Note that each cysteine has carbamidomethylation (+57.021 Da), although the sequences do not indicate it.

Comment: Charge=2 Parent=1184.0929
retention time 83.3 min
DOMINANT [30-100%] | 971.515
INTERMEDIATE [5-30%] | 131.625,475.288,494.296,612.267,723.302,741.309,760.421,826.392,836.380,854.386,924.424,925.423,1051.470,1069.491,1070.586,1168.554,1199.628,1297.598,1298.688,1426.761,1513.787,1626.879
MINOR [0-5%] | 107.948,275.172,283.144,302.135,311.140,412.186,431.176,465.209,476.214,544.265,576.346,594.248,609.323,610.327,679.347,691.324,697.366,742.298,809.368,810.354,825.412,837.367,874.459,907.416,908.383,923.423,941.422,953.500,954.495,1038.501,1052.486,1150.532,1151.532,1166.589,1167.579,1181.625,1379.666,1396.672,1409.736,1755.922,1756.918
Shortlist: {"FYTAEELSQVEVPNPSTTVQK": "very high"}
Theoretical neutral mass: 2366.1642 Da; Precursor mass error: +3.0 ppm; Matched intensity: 79%; Backbone bonds with an ion: 14 of 20; Residues the ladder does not order: F1-Y2, A4-E5, P15-T17, T18-V19, Q20-K21
Fragment assignments: {"275.172": "y2", "283.144": "a2", "302.135": "int. TAE", "311.140": "b2", "412.186": "b3", "431.176": "int. TAEE", "465.209": "b4-H2O", "475.288": "y4", "594.248": "b5-H2O", "612.267": "b5", "723.302": "b6-H2O", "741.309": "b6", "760.421": "y7", "836.380": "b7-H2O", "854.386": "b7", "874.459": "y8", "923.423": "b8-H2O", "924.424": "b8-H2O isotope", "941.422": "b8", "953.500": "y9-H2O", "954.495": "y9-NH3", "971.515": "y9", "1051.470": "b9-H2O", "1069.491": "b9", "1070.586": "y10", "1150.532": "b10-H2O", "1151.532": "b10-NH3", "1168.554": "b10", "1181.625": "y11-H2O", "1199.628": "y11", "1297.598": "b11", "1298.688": "y12", "1396.672": "b12", "1409.736": "y13-NH3", "1426.761": "y13", "1513.787": "y14", "1626.879": "y15", "1755.922": "y16", "1756.918": "y16 isotope"}

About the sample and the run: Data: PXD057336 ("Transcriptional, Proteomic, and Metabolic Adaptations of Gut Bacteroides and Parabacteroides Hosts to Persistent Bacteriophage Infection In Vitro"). Proteins were subjected to digestion with trypsin. Measured on Orbitrap Exploris 480 (HCD).